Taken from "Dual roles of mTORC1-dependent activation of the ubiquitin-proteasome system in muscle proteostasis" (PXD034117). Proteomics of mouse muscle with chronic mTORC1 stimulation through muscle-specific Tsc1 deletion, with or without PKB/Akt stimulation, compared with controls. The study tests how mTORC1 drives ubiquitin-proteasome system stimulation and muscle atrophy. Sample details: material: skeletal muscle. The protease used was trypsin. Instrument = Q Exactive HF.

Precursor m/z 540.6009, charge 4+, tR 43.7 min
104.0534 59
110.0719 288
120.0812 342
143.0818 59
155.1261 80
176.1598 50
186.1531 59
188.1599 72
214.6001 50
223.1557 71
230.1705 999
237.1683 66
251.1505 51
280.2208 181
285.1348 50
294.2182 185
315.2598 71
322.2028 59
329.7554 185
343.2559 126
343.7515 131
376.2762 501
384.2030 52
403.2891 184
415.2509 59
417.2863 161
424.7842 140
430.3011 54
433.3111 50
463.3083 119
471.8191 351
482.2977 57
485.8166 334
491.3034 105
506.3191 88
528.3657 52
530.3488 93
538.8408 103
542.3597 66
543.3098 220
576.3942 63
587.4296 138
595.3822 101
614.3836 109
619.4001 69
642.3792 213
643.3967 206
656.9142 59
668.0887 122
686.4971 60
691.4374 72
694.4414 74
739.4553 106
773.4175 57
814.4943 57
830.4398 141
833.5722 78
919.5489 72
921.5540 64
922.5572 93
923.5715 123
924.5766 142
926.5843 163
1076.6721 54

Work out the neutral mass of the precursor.
2158.374 Da [(m/z − 1.00728) × 4].

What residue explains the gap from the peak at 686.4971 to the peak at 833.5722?
For a gap of 147.0751, the match is phenylalanine (F), with residue mass 147.0684.

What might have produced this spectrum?
(+229.16)-K(+229.16)VFHILDK(+229.16)DK(+229.16) (firm)

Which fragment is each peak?
376.2762	y1
491.3034	y2
424.7842	y3 2+
482.2977	y4 2+
1076.6721	y5
538.8408	y5 2+
595.3822	y6 2+
587.4296	b1
294.2182	b1 2+
686.4971	b2
343.7515	b2 2+
833.5722	b3
417.2863	b3 2+
485.8166	b4 2+
542.3597	b5 2+
384.2030	int. VFH
110.0719	imm(H)
120.0812	imm(F)
230.1705	intact tag